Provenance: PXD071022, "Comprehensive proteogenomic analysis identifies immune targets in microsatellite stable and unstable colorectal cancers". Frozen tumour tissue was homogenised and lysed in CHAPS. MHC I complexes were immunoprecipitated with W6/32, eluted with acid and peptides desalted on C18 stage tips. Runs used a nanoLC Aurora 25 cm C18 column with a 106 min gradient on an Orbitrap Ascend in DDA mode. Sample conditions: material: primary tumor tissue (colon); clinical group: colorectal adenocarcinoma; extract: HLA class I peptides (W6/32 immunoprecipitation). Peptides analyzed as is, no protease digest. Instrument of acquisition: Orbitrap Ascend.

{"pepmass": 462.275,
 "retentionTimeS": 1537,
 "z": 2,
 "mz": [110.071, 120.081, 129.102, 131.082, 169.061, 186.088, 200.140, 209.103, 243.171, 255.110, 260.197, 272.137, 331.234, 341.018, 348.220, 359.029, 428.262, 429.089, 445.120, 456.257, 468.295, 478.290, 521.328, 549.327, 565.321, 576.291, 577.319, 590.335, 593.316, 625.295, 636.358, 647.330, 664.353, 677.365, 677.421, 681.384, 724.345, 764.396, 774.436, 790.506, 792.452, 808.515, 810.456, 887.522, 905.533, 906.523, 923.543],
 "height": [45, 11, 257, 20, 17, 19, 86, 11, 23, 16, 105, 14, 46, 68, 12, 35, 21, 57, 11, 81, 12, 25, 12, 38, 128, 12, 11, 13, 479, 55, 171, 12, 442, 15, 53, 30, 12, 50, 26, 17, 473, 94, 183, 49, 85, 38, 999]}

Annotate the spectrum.
y2 260.197, y3 331.234, y4 468.295, y7 808.515, b2 272.137, b4 456.257, b5 593.316, b6 664.353, b7 792.452, y2-NH3 243.171, b2-NH3 255.110, b5-NH3 576.291, b6-NH3 647.330, b7-H2O 774.436, a4 428.262, a5 565.321, a6 636.358, p 923.543, internal-AK 200.140, internal-HA 209.103, internal-RALH 478.290, imm H 110.071

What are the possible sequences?
1. DRALHAKL | 99%

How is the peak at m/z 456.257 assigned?
Ion b4 is the peak at m/z 456.257: the first 4 residues (DRAL), charge 1+.

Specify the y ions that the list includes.
y2, y3, y4 and y7.

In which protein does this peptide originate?
Breast cancer anti-estrogen resistance protein 1 (BCAR1, P56945), residues 534 to 541.

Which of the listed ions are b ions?
b2, b4, b5, b6 and b7.